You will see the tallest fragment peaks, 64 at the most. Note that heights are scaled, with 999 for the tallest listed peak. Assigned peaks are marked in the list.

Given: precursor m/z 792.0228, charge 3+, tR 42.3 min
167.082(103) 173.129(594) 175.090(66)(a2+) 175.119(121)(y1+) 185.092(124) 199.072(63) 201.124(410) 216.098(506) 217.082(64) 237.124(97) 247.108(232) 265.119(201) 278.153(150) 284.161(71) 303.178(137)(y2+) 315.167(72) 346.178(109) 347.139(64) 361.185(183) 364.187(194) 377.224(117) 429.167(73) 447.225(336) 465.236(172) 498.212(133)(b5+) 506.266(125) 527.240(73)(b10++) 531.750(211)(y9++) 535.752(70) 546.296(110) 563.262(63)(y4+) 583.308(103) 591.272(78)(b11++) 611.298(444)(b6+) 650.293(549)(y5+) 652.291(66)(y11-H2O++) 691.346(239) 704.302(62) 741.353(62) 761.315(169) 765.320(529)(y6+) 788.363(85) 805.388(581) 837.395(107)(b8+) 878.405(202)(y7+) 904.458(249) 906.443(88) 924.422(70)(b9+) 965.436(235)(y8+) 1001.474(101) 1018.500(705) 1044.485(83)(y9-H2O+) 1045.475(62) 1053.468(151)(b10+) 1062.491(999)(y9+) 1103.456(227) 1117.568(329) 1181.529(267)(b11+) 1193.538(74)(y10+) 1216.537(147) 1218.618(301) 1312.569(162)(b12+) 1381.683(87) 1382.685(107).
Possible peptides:
1. MAASHLPESEQMPSLN[Deamidated]SMEQR: 99%
Formula: C96H156N28O36S3
Calculated monoisotopic mass: 2373.0399 Da
Explained intensity: 38%
Cleavages seen: 14 of 20
Residues the ladder does not order: M1-H5, P7-E8, M18-E19

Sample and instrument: Protein cleavage by trypsin. Fragmentation mode: HCD.